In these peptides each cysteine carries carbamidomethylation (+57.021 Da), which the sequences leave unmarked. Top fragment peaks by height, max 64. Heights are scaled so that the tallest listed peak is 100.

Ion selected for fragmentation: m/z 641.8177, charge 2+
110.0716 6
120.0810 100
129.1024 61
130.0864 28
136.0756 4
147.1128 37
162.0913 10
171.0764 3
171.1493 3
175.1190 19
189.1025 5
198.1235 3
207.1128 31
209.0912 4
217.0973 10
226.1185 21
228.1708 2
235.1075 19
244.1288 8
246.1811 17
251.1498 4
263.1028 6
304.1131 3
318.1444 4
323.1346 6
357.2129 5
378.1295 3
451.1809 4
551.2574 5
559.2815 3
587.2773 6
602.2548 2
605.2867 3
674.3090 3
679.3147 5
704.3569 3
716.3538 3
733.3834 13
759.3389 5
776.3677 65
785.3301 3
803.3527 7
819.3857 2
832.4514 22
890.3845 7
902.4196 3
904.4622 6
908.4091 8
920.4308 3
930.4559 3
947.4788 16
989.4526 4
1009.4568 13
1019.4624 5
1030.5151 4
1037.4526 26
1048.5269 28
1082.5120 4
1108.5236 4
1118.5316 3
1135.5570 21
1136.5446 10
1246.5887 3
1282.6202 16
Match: FSTDVSRDEVK
ID confidence: 0.99
Molecular formula: C54H87N15O21
Calculated monoisotopic mass: 1281.6201 Da
Mass error: +0.6 ppm
Bonds covered: 8 of 10
Observed mass: 1281.621 Da
Annotation:
y1	147.1128
y2	246.1811
y6	733.3834
y7	832.4514
y8	947.4788
y9	1048.5269
y10	1135.5570
b2	235.1075
b4	451.1809
b8	908.4091
b9	1037.4526
y1-18	129.1024
y1-17	130.0864
y2-18	228.1708
y3-18	357.2129
y6-17	716.3538
y8-17	930.4559
y9-18	1030.5151
y10-18^2+	559.2815
b2-18	217.0973
b3-18	318.1444
a2	207.1128
a9	1009.4568
p	1282.6202
internal STD	304.1131
immonium F	120.0810

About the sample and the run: Species in the dataset: Spodoptera frugiperda and Trichoplusia ni. The sample: strain: Sf21; material: cells; extract: tryptic peptides, high pH reversed-phase prefractionated; method: MaxQuant Andromeda peak list, HCD FTMS. Protease used: trypsin. These are deconvoluted peaks, so an ion of higher charge, the precursor included, can appear at its 1+ m/z.